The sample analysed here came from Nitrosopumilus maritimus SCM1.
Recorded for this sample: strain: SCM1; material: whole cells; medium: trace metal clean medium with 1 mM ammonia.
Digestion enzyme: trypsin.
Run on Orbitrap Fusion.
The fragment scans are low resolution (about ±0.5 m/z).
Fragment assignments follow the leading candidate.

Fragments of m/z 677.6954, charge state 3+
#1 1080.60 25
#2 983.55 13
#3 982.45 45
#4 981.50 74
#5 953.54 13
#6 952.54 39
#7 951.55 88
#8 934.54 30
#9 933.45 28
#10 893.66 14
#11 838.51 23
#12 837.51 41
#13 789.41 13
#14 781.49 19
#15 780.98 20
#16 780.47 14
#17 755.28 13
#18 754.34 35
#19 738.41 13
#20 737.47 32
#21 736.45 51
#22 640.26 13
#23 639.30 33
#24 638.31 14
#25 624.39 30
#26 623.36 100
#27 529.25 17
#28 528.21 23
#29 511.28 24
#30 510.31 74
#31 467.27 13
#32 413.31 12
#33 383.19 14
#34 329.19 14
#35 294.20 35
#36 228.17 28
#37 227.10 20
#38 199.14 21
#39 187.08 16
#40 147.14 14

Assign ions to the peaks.
147.14 is y1, 294.20 is y2, 510.31 is y4, 623.36 is y5, 736.45 is y6, 837.51 is y7, 951.55 is y8, 789.41 is y14 2+, 228.17 is b2, 638.31 is b6, 981.50 is b9, 1080.60 is b10, 780.47 is y14-H2O 2+, 893.66 is y16-H2O 2+, 511.28 is y4 M+1, 624.39 is y5 M+1, 952.54 is y8 M+1, 982.45 is b9 M+1

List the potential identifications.
VKPEPSIDDVNTLISEFK 0.99

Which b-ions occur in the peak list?
b2, b6, b9 and b10.

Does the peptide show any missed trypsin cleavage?
None present.

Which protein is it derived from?
Iron-containing alcohol dehydrogenase (Nmar_1110, A9A4M8), residues 55 to 72.